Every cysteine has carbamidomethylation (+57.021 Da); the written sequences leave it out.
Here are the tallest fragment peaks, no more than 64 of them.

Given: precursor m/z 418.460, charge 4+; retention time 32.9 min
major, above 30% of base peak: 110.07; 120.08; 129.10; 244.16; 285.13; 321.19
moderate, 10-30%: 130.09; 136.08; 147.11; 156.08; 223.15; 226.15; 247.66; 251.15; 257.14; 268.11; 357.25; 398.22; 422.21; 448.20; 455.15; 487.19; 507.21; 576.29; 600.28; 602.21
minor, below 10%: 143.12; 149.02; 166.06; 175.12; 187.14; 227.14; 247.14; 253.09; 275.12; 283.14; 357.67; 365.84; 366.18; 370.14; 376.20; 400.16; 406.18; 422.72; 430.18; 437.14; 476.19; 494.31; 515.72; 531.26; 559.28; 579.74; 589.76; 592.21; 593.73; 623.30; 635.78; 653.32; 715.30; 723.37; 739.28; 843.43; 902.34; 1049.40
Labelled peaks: {"y1 +K": 147.11, "y2 +P": 244.16, "y3 +I": 357.25, "y4 +H": 494.31, "y4++": 247.66, "y5++ +F": 321.19, "y7 +SD": 843.43, "b4": 576.29, "y1-H2O": 129.10, "y1-NH3": 130.09, "y2-H2O": 226.15, "y2-NH3": 227.14, "internal-HI-CO": 223.15, "internal-HI": 251.15, "internal-FH-CO": 257.14, "internal-HH": 275.12, "internal-FH": 285.13, "internal-FHI": 398.22, "internal-DFH": 400.16, "internal-YFH": 448.20, "internal-SDFH": 487.19, "imm(H)": 110.07, "imm(F)": 120.08, "imm(Y)": 136.08}
ID: KYFHHNSDFHIPK selected as M+1 - 90%
Modified residues: none
Molecular formula: C79H108N22O19
Matched intensity: 66%
Backbone bonds with an ion: 7 of 12
Measured neutral mass: 1669.811 Da (M+1 peak)
Residues the ladder does not order: K1-H4, H5-N6, S7-D8

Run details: Sample source (organism): Homo sapiens. Peptides were generated by digestion with trypsin. Fragmentation type: HCD.